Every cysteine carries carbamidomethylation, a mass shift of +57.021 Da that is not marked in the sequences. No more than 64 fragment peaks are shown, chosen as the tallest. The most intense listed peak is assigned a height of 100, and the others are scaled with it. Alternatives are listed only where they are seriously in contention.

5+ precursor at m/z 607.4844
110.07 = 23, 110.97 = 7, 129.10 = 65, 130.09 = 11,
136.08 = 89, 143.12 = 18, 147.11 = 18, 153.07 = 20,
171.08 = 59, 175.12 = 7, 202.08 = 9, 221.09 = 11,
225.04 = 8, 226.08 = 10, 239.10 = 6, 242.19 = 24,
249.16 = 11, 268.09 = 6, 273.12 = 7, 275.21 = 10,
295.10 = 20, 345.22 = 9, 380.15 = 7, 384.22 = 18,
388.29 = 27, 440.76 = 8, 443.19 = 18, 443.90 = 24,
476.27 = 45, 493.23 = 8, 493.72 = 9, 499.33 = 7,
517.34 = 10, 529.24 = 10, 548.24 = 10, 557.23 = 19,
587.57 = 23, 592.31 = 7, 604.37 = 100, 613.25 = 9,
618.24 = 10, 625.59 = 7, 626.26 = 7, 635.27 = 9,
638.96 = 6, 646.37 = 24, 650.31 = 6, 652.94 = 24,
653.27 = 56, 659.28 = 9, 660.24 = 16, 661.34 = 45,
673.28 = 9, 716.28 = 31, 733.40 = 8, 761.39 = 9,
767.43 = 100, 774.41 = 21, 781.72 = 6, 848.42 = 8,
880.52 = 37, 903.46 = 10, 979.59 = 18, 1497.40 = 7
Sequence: ENSANCPM[Oxidation]MHQEHEELTVLYSELKK [possible]; else ENSANCPMM[Oxidation]HQEHEELTVLYSELKK [possible]
From protein: Fc receptor-like protein 3 (FCRL3, Q96P31)
Taxon: Homo sapiens
Identified fragments, taking the likeliest candidate: 110.07 Imm-H; 129.10 y1-H2O; 130.09 y1-NH3; 136.08 Imm-Y; 147.11 y1; 226.08 b2-H2O; 273.12 int(NSA); 275.21 y2; 380.15 int(YSE); 384.22 y6 2+; 388.29 y3; 440.76 y7 2+; 493.23 int(LYSE); 499.33 y4-H2O; 517.34 y4; 604.37 y5; 767.43 y6; 880.52 y7; 979.59 y8

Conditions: The sample comes from Homo sapiens. Protein digestion was performed with trypsin. The technique used to fragment the peptides was HCD.